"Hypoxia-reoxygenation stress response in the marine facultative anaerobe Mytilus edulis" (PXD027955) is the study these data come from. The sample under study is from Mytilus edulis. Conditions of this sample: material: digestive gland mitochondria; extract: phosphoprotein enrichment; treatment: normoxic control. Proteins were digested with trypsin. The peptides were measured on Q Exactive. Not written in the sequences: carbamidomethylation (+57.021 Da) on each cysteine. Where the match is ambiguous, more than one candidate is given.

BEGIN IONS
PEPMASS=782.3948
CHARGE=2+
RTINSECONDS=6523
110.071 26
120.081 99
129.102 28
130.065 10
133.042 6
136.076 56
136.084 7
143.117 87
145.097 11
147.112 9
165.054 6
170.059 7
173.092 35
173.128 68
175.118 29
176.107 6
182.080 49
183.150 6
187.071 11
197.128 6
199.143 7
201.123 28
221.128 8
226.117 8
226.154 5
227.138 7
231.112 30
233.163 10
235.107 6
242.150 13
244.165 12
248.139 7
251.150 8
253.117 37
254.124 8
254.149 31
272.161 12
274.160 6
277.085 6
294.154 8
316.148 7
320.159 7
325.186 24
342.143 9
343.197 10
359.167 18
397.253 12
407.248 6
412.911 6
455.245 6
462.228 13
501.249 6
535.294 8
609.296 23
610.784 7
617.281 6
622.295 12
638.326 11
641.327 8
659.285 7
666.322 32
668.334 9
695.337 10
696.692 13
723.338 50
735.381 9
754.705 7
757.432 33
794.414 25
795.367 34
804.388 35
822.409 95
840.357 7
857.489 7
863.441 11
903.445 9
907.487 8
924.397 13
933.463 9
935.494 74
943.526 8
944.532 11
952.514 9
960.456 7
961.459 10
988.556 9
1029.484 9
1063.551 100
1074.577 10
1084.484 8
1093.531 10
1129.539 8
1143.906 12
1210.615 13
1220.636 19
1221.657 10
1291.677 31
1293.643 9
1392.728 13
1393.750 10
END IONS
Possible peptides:
  SLDNVHGVLQFTAY (very high)
Modifications: none | Explained intensity: 49% | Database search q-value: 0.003 | Protein: Microtubule-associated protein futsch,Electromotor neuron-associated protein 2 (MEDL_48354, A0A8S3TQ29) | Position in protein: 197-210 | Taxon: Mytilus edulis | Neutral mass: 1562.775 Da | Cleavage: one end was not made by the enzyme
What each peak is: {"1063.551": "b10", "120.081": "imm(F)", "822.409": "b8", "935.494": "b9", "173.128": "a2", "136.076": "imm(Y)", "723.338": "b7", "182.080": "y1", "253.117": "y2", "804.388": "b8-H2O", "173.092": "internal-TA", "666.322": "b6", "201.123": "b2", "110.071": "imm(H)", "794.414": "a8", "1210.615": "b11", "242.150": "internal-LQ", "145.097": "internal-TA-CO", "638.326": "a6", "1293.643": "b12-H2O", "294.154": "internal-VHG", "316.148": "b3", "320.159": "internal-FTA", "235.107": "y2-H2O"}